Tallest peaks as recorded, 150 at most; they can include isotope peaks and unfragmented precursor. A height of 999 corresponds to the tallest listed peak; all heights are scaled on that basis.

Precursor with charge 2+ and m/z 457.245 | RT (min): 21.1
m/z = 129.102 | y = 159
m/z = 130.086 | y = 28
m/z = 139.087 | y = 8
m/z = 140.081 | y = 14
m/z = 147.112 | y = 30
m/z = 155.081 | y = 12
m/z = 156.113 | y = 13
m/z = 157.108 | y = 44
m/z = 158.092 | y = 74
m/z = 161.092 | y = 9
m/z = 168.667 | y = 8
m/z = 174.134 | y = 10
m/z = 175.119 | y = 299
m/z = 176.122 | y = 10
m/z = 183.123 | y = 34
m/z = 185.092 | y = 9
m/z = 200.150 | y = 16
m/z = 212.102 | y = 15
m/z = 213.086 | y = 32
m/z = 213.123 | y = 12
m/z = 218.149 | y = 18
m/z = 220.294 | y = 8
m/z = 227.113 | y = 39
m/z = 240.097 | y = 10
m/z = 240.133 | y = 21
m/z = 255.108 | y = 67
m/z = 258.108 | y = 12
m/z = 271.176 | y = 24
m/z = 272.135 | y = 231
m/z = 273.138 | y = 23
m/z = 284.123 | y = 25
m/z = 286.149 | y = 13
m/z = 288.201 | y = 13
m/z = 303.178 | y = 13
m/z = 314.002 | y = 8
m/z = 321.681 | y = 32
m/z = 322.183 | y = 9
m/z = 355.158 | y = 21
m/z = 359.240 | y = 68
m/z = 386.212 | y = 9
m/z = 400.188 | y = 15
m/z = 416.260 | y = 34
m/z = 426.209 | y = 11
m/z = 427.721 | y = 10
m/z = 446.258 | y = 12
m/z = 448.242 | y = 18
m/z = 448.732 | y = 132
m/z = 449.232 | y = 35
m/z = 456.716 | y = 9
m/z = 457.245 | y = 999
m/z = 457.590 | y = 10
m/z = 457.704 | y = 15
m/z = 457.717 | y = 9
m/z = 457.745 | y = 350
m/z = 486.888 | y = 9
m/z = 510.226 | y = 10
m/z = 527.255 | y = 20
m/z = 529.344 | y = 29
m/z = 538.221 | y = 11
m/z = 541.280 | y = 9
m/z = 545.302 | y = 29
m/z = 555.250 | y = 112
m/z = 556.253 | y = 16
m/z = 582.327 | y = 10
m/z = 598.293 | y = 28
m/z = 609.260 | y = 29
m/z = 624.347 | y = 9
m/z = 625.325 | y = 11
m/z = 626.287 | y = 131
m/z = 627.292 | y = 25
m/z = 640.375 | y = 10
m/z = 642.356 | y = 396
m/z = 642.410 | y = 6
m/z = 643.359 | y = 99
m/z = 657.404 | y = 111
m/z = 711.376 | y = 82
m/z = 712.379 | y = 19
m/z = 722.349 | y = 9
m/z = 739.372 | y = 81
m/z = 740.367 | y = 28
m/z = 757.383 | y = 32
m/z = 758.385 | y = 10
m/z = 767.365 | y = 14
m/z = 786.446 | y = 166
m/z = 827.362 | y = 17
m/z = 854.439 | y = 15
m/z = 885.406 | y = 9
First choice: RDPGEALR
Probability correct: 99%
Other contenders: nothing close
Modified residues: none | Chemical formula: C37H64N14O13 | Theoretical neutral mass: 912.4777 Da | Bonds covered: 7 of 7 | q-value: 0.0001 | Source protein: C2 NT-type domain-containing protein (AXG93_2884s1090, A0A176WNA3) | Residues: 399-406 | Protein's organism: Marchantia polymorpha | Measured neutral mass: 912.475 Da | Residues the ladder does not order: none
Annotated peaks: 457.25: prec++ | 642.36: y6+ | 175.12: y1+ | 272.14: b2+ | 448.73: prec-NH3++ | 626.29: b6+ | 555.25: b5+ | 643.36: y6+ M+1 | 711.38: a7+ | 739.37: b7+ | 158.09: y1-NH3+ | 359.24: y3+ | 255.11: b2-NH3+ | 157.11: y1-H2O+ | 449.23: prec-NH3++ M+1 | 321.68: y6++ | 757.38: y7+ | 213.09: int. DP | 609.26: b6-NH3+ | 545.30: y5+ | 598.29: a6+ | 627.29: b6+ M+1 | 284.12: int. PGE | 271.18: y2-NH3+ | 273.14: b2+ M+1 | 355.16: int. PGEA | 527.26: a5+ | 712.38: a7+ M+1 | 448.24: prec-H2O++ | 556.25: b5+ M+1 | 288.20: y2+ | 258.11: int. GEA | 155.08: int. PG | 426.21: b4+ | 538.22: b5-NH3+ | 625.33: y6-NH3+ | 240.10: int. GEA-H2O | 176.12: y1+ M+1 | 758.39: y7+ M+1 | 322.18: y6++ M+1 | 185.09: int. DP-CO | 722.35: b7-NH3+ | 624.35: y6-H2O+
Likely co-fragmented peptide: KEQILQR (2+, m/z 457.77): 303.18: y2+ | 416.26: y3+ | 529.34: y4+ | 657.40: y5+ | 786.45: y6+

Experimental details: Organism: Marchantia polymorpha. enzyme=trypsin. The peptide ions were fragmented by HCD; the mass spectrometer was Orbitrap Exploris 480.